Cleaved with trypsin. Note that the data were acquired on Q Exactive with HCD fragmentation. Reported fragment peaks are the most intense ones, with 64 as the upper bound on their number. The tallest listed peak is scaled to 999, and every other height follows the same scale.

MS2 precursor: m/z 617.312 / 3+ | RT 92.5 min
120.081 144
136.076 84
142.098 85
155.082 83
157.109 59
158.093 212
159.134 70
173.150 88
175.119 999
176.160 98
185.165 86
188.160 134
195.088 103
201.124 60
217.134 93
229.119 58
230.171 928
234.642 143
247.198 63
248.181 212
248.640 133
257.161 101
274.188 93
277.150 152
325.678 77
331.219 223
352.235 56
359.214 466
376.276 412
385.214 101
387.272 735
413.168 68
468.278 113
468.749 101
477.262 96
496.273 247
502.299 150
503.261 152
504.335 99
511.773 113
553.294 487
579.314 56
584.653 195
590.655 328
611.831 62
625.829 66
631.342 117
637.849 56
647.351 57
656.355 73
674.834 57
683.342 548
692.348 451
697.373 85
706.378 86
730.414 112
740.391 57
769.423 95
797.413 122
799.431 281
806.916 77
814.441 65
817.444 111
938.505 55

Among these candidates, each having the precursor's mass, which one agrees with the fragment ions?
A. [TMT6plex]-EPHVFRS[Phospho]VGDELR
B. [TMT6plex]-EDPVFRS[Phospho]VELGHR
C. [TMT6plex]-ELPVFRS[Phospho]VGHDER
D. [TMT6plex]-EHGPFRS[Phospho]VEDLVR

The answer is D, [TMT6plex]-EHGPFRS[Phospho]VEDLVR. Matched b and y ion counts: 2 for A, 3 for B, 2 for C and 14 for D.

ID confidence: 99%
Matched peaks: imm F (120.081), int(GP) (155.082), y1-H2O (157.109), y1-NH3 (158.093), y1 (175.119), int(HG) (195.088), int(VE-CO) (201.124), int(VE) (229.119), cleaved tag (230.171), b2²⁺ (248.640), y2-NH3 (257.161), y2 (274.188), b3²⁺ (277.150), b4²⁺ (325.678), a1 (331.219), b1 (359.214), y3 (387.272), a2 (468.278), b6-NH3²⁺ (468.749), b6²⁺ (477.262), b2 (496.273), y4 (502.299), b7-H3PO4²⁺ (511.773), b3 (553.294), parent-H3PO4³⁺ (584.653), b9-H3PO4²⁺ (625.829), y5 (631.342), b10-H3PO4²⁺ (683.342), y12-H3PO4²⁺ (697.373), y6 (730.414), a5 (769.423), b5 (797.413), y7-H3PO4 (799.431)